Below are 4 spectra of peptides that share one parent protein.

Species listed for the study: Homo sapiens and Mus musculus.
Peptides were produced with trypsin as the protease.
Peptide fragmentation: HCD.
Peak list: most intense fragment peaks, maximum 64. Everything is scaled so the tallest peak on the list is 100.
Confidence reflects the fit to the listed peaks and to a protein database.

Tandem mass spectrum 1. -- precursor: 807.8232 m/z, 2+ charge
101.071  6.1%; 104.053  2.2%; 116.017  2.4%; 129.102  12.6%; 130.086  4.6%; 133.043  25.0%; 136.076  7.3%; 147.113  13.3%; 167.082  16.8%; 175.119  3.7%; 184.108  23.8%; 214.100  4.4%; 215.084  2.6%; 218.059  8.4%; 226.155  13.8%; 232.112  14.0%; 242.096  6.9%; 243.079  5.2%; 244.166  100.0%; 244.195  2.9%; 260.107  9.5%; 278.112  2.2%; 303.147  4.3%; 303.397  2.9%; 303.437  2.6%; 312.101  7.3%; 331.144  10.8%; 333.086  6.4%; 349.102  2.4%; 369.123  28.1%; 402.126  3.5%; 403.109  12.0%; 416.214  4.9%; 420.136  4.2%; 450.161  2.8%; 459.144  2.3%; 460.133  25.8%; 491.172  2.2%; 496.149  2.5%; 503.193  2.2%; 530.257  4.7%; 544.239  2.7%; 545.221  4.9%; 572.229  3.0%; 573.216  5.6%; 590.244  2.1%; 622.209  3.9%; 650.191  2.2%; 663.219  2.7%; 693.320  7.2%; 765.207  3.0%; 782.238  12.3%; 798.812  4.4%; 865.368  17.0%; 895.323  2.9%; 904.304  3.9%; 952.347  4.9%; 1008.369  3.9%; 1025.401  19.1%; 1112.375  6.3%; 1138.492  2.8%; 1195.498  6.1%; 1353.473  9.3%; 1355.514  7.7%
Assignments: 147.113 = y1, 244.166 = y2, 416.214 = y4, 530.257 = y5, 693.320 = y6, 865.368 = y8, 1025.401 = y9, 1138.492 = y10, 1195.498 = y11, 260.107 = b2, 420.136 = b3, 590.244 = b5, 129.102 = y1-H2O, 130.086 = y1-NH3, 226.155 = y2-H2O, 1008.369 = y9-NH3, 242.096 = b2-H2O, 243.079 = b2-NH3, 402.126 = b3-H2O, 403.109 = b3-NH3, 459.144 = b4-H2O, 460.133 = b4-NH3, 572.229 = b5-H2O, 573.216 = b5-NH3, 904.304 = b8-H2O, 1353.473 = b12-H2O, 101.071 = a1, 232.112 = a2, 798.812 = precursor-H2O^2, 218.059 = int C[Carbamidomethyl]G, 278.112 = int YN, 331.144 = int C[Carbamidomethyl]GL, 333.086 = int C[Carbamidomethyl]GD, 349.102 = int MC[Carbamidomethyl]G, 450.161 = int GDYN, 491.172 = int C[Carbamidomethyl]GLC[Carbamidomethyl], 496.149 = int C[Carbamidomethyl]GDY, 104.053 = imm. M, 133.043 = imm. C(cam), 136.076 = imm. Y
Assignment: QMC[Carbamidomethyl]GLC[Carbamidomethyl]GDYNGDPK, probability 99%

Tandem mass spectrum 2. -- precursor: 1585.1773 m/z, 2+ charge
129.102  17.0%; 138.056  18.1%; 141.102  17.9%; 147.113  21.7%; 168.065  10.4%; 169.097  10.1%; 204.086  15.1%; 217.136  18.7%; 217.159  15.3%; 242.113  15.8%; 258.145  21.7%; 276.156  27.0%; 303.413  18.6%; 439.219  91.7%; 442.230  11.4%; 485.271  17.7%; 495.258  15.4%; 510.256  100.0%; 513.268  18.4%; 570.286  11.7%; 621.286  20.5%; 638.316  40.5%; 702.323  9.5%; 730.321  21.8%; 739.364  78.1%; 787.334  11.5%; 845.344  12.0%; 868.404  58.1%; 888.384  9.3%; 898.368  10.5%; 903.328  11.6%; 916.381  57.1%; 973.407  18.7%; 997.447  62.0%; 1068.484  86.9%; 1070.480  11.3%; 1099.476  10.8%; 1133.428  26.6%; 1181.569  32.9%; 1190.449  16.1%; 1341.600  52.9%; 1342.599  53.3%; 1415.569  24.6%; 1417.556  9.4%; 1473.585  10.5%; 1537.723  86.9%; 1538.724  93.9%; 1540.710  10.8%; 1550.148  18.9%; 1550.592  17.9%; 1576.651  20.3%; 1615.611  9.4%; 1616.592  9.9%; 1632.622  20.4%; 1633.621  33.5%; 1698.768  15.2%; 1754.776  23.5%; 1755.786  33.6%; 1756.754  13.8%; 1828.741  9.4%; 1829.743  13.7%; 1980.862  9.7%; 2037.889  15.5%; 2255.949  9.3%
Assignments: 147.113 = y1, 276.156 = y2, 439.219 = y3, 510.256 = y4, 638.316 = y5, 739.364 = y6, 868.404 = y7, 997.447 = y8, 1068.484 = y9, 1181.569 = y10, 1341.600 = y11, 1537.723 = y13, 1754.776 = y15, 169.097 = b2, 513.268 = b6, 570.286 = b7, 730.321 = b8, 787.334 = b9, 916.381 = b10, 973.407 = b11, 1133.428 = b12, 1190.449 = b13, 1415.569 = b15, 1632.622 = b17, 1828.741 = b19, 129.102 = y1-H2O, 258.145 = y2-H2O, 621.286 = y5-NH3, 495.258 = b6-H2O, 898.368 = b10-H2O, 141.102 = a2, 485.271 = a6, 702.323 = a8, 888.384 = a10, 1576.651 = precursor-NH3^2, 242.113 = int PGS, 442.230 = int PGSSL, 1342.599 = y11 iso1, 1538.724 = y13 iso1, 1633.621 = b17 iso1, 1755.786 = y15 iso1, 1829.743 = b19 iso1
Assignment: APGSSLGC[Carbamidomethyl]GEGC[Carbamidomethyl]GPQGC[Carbamidomethyl]PVC[Carbamidomethyl]LAEETQAYEK, probability 98%

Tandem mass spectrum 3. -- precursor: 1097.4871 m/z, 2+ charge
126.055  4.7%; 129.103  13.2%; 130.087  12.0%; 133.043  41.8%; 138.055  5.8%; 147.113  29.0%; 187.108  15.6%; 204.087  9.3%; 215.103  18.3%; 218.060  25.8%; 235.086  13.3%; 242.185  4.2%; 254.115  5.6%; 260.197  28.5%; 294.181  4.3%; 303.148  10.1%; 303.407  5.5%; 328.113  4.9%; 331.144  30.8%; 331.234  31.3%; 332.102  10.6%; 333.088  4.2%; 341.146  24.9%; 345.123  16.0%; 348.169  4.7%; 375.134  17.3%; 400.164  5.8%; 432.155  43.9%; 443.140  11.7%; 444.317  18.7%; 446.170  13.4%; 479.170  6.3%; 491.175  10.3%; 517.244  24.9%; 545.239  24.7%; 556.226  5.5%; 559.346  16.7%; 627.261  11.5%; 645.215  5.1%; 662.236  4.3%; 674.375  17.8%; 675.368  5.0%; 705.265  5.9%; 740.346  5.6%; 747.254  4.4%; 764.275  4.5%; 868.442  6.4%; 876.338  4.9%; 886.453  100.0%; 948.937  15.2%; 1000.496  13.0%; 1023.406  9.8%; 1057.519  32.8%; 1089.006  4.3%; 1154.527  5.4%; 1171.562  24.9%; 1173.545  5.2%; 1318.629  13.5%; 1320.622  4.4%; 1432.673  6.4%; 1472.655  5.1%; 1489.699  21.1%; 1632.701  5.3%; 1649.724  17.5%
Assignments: 147.113 = y1, 260.197 = y2, 331.234 = y3, 444.317 = y4, 559.346 = y5, 674.375 = y6, 886.453 = y8, 1000.496 = y9, 1057.519 = y10, 1171.562 = y11, 1318.629 = y12, 1432.673 = y13, 1489.699 = y14, 1649.724 = y15, 215.103 = b2, 375.134 = b3, 432.155 = b4, 545.239 = b5, 705.265 = b6, 876.338 = b8, 1023.406 = b9, 129.103 = y1-H2O, 130.087 = y1-NH3, 242.185 = y2-H2O, 868.442 = y8-H2O, 1154.527 = y11-NH3, 1472.655 = y14-NH3, 1632.701 = y15-NH3, 187.108 = a2, 517.244 = a5, 218.060 = int C[Carbamidomethyl]G, 328.113 = int PDD, 331.144 = int C[Carbamidomethyl]GL, 332.102 = int C[Carbamidomethyl]GN, 443.140 = int PDDD, 479.170 = int C[Carbamidomethyl]GNF, 491.175 = int C[Carbamidomethyl]GLC[Carbamidomethyl], 556.226 = int PDDDL, 627.261 = int PDDDLA, 133.043 = imm. C(cam)
Assignment: DVC[Carbamidomethyl]GLC[Carbamidomethyl]GNFNGNPDDDLALK, probability 99%

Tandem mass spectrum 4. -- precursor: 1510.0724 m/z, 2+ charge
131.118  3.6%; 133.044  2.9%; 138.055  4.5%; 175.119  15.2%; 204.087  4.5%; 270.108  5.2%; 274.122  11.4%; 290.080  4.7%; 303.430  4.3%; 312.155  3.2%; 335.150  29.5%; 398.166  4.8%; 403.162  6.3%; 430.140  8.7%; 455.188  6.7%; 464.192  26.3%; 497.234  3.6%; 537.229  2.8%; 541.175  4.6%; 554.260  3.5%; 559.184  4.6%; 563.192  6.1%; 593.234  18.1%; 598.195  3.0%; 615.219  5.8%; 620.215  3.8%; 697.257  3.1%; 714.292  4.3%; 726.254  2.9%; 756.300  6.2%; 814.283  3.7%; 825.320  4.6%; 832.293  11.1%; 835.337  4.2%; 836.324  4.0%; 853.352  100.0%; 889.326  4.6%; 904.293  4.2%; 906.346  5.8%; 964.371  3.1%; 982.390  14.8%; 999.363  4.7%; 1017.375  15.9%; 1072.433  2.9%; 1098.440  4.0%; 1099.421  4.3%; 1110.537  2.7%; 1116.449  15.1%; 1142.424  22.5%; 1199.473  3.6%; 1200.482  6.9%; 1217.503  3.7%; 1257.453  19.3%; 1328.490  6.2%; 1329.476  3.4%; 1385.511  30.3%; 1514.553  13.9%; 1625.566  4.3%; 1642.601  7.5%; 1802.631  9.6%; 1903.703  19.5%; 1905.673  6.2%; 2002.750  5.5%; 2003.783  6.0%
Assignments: 175.119 = y1, 335.150 = y2, 464.192 = y3, 593.234 = y4, 756.300 = y5, 853.352 = y6, 982.390 = y7, 1142.424 = y8, 1257.453 = y9, 1328.490 = y10, 1385.511 = y11, 1514.553 = y12, 1642.601 = y13, 1802.631 = y14, 1903.703 = y15, 2002.750 = y16, 1200.482 = y20^2, 274.122 = b2, 403.162 = b3, 563.192 = b4, 620.215 = b5, 832.293 = b7, 889.326 = b8, 1017.375 = b9, 1116.449 = b10, 1217.503 = b11, 835.337 = y6-H2O, 836.324 = y6-NH3, 964.371 = y7-H2O, 1625.566 = y13-NH3, 814.283 = b7-H2O, 999.363 = b9-H2O, 1098.440 = b10-H2O, 1099.421 = b10-NH3, 1199.473 = b11-H2O, 270.108 = int GPD, 290.080 = int C[Carbamidomethyl]E, 398.166 = int PDGQ, 430.140 = int C[Carbamidomethyl]GPD, 497.234 = int PDGQV, 133.044 = imm. C(cam)
Assignment: LC[Carbamidomethyl]EC[Carbamidomethyl]GPDGQVTC[Carbamidomethyl]QEGADC[Carbamidomethyl]EPYEEC[Carbamidomethyl]R, probability 99%

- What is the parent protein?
  Mucin-2 (Fcgbp, E9Q9C6, Mus musculus).